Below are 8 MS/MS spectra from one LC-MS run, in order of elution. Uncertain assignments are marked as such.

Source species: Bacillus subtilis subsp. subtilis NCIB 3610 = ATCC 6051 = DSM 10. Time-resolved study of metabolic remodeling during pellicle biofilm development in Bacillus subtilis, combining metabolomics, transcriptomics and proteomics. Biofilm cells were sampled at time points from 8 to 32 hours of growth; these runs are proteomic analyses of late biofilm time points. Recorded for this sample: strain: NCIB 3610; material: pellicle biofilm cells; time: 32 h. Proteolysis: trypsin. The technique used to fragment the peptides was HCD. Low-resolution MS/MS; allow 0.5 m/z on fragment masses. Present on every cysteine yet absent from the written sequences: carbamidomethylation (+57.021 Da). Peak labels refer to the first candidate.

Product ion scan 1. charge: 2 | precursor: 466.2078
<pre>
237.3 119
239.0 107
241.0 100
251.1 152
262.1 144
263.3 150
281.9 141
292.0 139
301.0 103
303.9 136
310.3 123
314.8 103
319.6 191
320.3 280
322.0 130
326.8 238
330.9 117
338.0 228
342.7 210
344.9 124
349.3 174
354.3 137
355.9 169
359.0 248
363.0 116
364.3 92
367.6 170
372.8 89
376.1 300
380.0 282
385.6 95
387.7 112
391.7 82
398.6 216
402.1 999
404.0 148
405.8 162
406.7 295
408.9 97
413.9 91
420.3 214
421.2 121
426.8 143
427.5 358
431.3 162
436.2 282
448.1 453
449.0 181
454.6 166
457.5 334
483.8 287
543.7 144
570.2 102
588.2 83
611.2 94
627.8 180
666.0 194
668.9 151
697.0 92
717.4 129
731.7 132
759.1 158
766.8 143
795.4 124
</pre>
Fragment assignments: none
Peptide matches: unknown
Observed mass: 930.401 Da

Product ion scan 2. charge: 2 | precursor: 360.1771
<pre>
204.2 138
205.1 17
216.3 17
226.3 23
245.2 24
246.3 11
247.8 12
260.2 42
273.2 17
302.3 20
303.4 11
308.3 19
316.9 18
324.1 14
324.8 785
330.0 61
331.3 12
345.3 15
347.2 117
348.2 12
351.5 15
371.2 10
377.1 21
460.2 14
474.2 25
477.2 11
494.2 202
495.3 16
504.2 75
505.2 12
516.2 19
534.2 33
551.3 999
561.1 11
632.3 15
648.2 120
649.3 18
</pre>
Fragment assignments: 226.3 [b3]; 324.8 [y6++]; 347.2 [y3]; 494.2 [y4]; 495.3 [y4 iso1]; 534.2 [y5-NH3]; 551.3 [y5]; 648.2 [y6]; 649.3 [y6 iso1]
Peptide matches:
  APGFGDR (highly likely)
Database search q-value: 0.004
Observed mass: 718.340 Da
Residues the ladder does not order: G5-R7

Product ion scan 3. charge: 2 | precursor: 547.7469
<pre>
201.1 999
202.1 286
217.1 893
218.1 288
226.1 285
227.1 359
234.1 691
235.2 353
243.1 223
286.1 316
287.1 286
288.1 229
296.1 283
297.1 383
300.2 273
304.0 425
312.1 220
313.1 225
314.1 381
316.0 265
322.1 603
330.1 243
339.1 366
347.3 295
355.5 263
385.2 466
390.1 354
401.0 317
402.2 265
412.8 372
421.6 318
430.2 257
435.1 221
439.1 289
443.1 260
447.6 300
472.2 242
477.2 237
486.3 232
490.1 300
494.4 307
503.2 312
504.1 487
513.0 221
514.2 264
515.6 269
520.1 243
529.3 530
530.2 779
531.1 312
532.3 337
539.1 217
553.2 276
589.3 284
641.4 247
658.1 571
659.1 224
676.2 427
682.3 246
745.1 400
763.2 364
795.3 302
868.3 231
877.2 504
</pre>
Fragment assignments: none
Peptide matches: unassigned
Observed mass: 1093.479 Da

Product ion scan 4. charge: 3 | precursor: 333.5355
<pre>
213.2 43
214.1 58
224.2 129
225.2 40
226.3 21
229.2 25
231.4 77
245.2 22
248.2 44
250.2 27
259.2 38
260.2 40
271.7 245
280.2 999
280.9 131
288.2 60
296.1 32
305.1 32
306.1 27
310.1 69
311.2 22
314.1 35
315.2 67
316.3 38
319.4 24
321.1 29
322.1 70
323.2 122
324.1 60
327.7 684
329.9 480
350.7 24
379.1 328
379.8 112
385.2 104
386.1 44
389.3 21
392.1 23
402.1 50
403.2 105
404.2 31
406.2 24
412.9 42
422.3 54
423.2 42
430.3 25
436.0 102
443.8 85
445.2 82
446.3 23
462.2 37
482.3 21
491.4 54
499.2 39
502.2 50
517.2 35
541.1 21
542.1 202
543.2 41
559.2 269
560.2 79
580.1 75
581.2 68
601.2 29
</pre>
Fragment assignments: 224.2 [b2-H2O]; 280.2 [y4++]; 323.2 [b3-H2O]; 327.7 [prec-H2O+++]; 329.9 [y5++]; 379.1 [y6++]; 436.0 [y7++]; 445.2 [y3-NH3]; 446.3 [y3-NH3 iso1]; 462.2 [y3]; 559.2 [y4]; 560.2 [y4 iso1]
Peptide matches:
  QLVVPMRR (highly likely)
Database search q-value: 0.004
Observed mass: 997.585 Da
Residues the ladder does not order: M6-R8

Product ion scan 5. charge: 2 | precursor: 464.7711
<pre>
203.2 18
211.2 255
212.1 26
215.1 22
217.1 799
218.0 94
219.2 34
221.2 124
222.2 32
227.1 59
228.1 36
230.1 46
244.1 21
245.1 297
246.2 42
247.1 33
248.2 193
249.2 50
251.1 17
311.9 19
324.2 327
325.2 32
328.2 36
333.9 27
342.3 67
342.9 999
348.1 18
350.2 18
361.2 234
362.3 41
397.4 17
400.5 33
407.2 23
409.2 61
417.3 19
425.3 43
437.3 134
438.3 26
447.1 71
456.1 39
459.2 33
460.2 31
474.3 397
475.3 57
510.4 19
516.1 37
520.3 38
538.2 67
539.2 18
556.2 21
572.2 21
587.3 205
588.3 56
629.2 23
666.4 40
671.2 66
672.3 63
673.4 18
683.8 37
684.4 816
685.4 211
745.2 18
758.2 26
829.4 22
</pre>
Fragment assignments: 217.1 [a2]; 227.1 [b2-H2O]; 230.1 [y2-H2O]; 245.1 [b2]; 248.2 [y2]; 324.2 [b3-H2O]; 342.9 [y6++]; 361.2 [y3]; 362.3 [y3 iso1]; 437.3 [b4-H2O]; 438.3 [b4-H2O iso1]; 474.3 [y4]; 475.3 [y4 iso1]; 587.3 [y5]; 588.3 [y5 iso1]; 666.4 [y6-H2O]; 684.4 [y6]; 685.4 [y6 iso1]
Peptide matches:
  DEPIILTK (highly likely)
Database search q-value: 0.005
Observed mass: 927.528 Da
Residues the ladder does not order: D1-E2, T7-K8

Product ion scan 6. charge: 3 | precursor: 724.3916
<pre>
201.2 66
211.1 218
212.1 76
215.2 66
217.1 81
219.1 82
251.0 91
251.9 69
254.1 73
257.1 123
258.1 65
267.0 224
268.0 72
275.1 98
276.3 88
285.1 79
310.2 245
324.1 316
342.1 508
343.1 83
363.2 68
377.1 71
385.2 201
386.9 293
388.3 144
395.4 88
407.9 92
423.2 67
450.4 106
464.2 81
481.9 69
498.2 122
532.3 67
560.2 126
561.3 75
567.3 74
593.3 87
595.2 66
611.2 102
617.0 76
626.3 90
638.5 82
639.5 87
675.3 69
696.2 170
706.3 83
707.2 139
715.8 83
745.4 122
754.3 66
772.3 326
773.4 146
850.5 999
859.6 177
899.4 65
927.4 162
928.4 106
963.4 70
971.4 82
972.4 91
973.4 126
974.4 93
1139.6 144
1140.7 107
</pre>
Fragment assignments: none
Peptide matches: no peptide assigned
Observed mass: 2170.153 Da

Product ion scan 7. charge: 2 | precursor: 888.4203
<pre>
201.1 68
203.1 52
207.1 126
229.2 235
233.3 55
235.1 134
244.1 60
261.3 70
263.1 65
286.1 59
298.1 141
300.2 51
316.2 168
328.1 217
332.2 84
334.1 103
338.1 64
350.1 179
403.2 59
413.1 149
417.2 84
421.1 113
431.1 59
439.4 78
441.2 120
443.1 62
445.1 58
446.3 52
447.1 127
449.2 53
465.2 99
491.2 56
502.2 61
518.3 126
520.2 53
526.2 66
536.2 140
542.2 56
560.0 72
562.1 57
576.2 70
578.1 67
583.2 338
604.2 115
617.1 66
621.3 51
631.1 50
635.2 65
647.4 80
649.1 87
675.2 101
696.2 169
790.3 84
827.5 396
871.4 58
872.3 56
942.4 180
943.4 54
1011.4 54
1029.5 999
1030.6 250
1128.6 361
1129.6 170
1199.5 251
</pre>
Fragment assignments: none
Peptide matches: unknown
Observed mass: 1774.826 Da

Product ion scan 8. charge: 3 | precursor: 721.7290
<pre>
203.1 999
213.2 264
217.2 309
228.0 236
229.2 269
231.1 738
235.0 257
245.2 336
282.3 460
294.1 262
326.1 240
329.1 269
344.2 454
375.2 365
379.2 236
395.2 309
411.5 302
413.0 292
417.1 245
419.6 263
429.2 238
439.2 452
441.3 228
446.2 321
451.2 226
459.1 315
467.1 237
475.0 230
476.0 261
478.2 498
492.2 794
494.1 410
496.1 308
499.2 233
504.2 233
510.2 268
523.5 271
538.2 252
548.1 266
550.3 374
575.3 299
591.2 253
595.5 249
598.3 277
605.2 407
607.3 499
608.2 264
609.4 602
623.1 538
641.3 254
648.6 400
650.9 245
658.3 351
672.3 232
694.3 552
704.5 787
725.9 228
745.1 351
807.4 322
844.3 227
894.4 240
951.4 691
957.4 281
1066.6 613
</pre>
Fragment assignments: none
Peptide matches: no reliable match
Observed mass: 2162.165 Da